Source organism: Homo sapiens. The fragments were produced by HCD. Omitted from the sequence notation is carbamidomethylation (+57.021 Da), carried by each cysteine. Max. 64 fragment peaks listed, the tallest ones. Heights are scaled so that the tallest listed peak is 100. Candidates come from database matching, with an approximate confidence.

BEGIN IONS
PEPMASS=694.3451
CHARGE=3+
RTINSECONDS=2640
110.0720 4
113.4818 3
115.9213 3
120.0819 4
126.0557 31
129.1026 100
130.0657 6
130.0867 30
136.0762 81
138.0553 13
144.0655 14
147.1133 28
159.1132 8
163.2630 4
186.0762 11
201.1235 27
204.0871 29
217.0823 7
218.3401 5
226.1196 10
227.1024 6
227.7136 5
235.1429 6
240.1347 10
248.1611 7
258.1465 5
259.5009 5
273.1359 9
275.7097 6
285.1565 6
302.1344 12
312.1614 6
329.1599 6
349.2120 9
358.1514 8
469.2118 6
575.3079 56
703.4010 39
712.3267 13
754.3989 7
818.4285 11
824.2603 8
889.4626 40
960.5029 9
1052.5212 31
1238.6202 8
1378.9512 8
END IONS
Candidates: {"DEKNWGLSVYADKPETTK": "99%"}
Elemental formula: C92H141N23O32; Theoretical neutral mass: 2080.0113 Da; Precursor mass error: +1.0 ppm; Explained intensity: 67%; Bonds covered: 9 of 17; Protein: Alpha-1-acid glycoprotein 1 (ORM1, P02763); Species: Homo sapiens; Measured neutral mass: 2080.013 Da; Residues whose order the peaks leave open: D1-L7, S8-V9, P14-E15
Assigned peaks:
129.10	y1-H2O
136.08	Imm-Y
575.31	y5
889.46	y8
703.40	y6
1052.52	y9
130.09	y1-NH3
147.11	y1
201.12	LS internal
818.43	y7
240.13	EK-H2O internal
349.21	y3
358.15	NWG internal
1238.62	y11
217.08	a2
248.16	y2
227.10	PE internal
469.21	b4-H2O
258.15	EK internal